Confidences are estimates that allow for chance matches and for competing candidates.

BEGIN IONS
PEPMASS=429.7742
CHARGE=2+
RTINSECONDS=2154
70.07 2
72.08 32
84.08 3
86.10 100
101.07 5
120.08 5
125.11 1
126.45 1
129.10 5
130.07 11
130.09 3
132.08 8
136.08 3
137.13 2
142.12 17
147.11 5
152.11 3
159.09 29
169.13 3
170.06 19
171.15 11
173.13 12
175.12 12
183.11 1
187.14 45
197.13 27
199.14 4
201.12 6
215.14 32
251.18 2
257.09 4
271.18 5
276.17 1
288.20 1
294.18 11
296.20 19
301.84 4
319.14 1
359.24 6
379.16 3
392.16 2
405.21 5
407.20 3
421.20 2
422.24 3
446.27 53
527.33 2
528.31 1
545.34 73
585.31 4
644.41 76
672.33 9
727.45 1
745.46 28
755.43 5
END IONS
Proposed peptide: ITVVSALR (confidence 0.99)
Matched intensity: 75%; Backbone bonds with an ion: 7 of 7; From protein: Probable alpha/beta-glucosidase agdC (SMACR_08332, A0A8S8ZNX0); Protein positions: 889-896
Annotated peaks: imm. L/I at 86.10 | y6 at 644.41 | y5 at 545.34 | y4 at 446.27 | a2 at 187.14 | b2 at 215.14 | imm. V at 72.08 | y7 at 745.46 | b2-H2O at 197.13 | b3-H2O at 296.20 | y1 at 175.12 | int. TV-CO at 173.13 | int. VV-CO at 171.15 | int. TV at 201.12 | y3 at 359.24 | y2-NH3 at 271.18 | int. VV at 199.14 | y5-H2O at 527.33 | y7-H2O at 727.45 | int. TV-H2O at 183.11 | y2 at 288.20 | y5-NH3 at 528.31

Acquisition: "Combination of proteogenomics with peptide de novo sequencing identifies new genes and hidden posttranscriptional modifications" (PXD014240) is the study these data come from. Sample organism: Sordaria macrospora. Experimental condition: strain: R19027 (wild type); genotype: wild type; genome: PRJNA391581; material: mycelium; time: 7 days; medium: BMM liquid medium; method: trypsin digestion, pH 8. Protein digestion was performed with trypsin.